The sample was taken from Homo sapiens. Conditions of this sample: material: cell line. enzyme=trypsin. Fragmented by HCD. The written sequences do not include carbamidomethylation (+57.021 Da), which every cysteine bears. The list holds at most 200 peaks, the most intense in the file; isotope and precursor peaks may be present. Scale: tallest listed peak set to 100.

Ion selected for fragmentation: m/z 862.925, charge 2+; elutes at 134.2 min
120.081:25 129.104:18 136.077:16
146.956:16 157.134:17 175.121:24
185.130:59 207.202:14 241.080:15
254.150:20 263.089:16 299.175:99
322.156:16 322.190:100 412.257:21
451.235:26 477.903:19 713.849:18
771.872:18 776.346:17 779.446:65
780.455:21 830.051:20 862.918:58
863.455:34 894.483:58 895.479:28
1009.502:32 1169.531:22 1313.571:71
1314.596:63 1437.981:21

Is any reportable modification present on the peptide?
Yes. The peptide carries the following: deamidation on N8.

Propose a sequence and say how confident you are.
1) IANLGSCN[Deamidated]DSKLEFR 99%

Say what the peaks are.
- 120.081: imm F
- 157.134: a2+
- 175.121: y1+
- 185.130: b2+
- 299.175: b3+
- 322.190: y2+
- 412.257: b4+
- 451.235: y3+
- 713.849: y12++
- 779.446: y6+
- 780.455: y6+ iso1
- 862.918: p++
- 894.483: y7+
- 895.479: y7+ iso1
- 1009.502: y8+
- 1169.531: y9+
- 1313.571: y11+

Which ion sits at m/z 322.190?
The peak at m/z 322.190 is y2+: the last 2 residues (FR), charge 1+.